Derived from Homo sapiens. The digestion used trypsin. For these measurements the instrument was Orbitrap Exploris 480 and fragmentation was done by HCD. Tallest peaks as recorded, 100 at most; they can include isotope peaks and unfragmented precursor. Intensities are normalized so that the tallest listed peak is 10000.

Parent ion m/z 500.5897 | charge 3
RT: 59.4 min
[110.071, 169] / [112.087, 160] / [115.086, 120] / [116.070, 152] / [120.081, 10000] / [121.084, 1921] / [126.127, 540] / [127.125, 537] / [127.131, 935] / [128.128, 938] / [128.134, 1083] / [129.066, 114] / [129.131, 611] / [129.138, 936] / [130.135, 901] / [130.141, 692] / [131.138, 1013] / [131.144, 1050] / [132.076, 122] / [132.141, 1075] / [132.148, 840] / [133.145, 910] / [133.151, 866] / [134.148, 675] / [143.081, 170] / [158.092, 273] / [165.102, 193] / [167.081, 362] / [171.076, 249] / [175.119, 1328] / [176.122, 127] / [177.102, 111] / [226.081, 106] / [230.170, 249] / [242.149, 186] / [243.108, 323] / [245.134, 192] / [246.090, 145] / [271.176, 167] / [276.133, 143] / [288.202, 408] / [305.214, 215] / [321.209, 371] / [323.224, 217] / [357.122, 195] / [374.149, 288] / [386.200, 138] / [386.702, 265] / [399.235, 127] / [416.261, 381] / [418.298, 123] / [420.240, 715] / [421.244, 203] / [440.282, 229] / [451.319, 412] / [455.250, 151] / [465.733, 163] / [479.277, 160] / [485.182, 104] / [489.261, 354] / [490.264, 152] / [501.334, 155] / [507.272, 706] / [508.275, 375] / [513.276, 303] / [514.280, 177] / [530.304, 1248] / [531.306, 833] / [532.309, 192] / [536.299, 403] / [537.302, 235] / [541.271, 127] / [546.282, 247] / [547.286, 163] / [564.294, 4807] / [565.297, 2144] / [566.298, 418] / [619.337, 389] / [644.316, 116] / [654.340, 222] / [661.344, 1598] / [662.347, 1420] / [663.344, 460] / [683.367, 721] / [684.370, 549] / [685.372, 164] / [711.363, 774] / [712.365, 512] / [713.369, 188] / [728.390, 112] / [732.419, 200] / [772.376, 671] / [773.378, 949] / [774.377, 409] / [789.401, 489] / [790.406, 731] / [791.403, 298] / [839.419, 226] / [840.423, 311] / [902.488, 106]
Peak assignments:
m/z 112.087: R-17 immonium
m/z 120.081: F immonium
m/z 121.084: F immonium 13C
m/z 126.127: tag reporter
m/z 127.125: tag reporter
m/z 127.131: tag reporter
m/z 128.128: tag reporter
m/z 128.134: tag reporter
m/z 129.131: tag reporter
m/z 129.138: tag reporter
m/z 130.135: tag reporter
m/z 130.141: tag reporter
m/z 131.138: tag reporter
m/z 131.144: tag reporter
m/z 132.141: tag reporter
m/z 132.148: tag reporter
m/z 133.145: tag reporter
m/z 133.151: tag reporter
m/z 134.148: tag reporter
m/z 158.092: y1-17
m/z 175.119: y1
m/z 176.122: y1 13C
m/z 242.149: internal QL
m/z 243.108: internal NQ
m/z 246.090: internal MN
m/z 271.176: y2-17
m/z 276.133: internal FQ
m/z 288.202: y2
m/z 305.214: whole tag
m/z 374.149: internal QMN
m/z 399.235: y3-17
m/z 416.261: y3
m/z 420.240: b1
m/z 421.244: b1 13C
m/z 479.277: a2
m/z 489.261: b2-18
m/z 490.264: b2-18 13C
m/z 507.272: b2
m/z 508.275: b2 13C
m/z 513.276: y4-17
m/z 514.280: y4-17 13C
m/z 530.304: y4
m/z 531.306: y4 13C
m/z 532.309: y4 13C2
m/z 536.299: a3
m/z 537.302: a3 13C
m/z 546.282: b3-18
m/z 547.286: b3-18 13C
m/z 564.294: b3
m/z 565.297: b3 13C
m/z 566.298: b3 13C2
m/z 644.316: y5-17
m/z 661.344: y5
m/z 683.367: a4
m/z 684.370: a4 13C
m/z 685.372: a4 13C2
m/z 711.363: b4
m/z 712.365: b4 13C
m/z 713.369: b4 13C2
m/z 772.376: y6-17
m/z 789.401: y6
m/z 839.419: b5
Rank 1: (tmtpro)-DSGFQMNQLR
How sure: very strong, 99%
Mods: a TMTpro tag on the N-terminus | Molecular formula: C57[13C]7H103N17[15N]2O20S | Calculated mass: 1498.7523 Da | Precursor mass error: -3.4 ppm | Backbone bonds with an ion: 9 of 9 | From protein: Serotransferrin (TF, P02787) | Position in protein: 123-132 | Residues the ladder does not order: none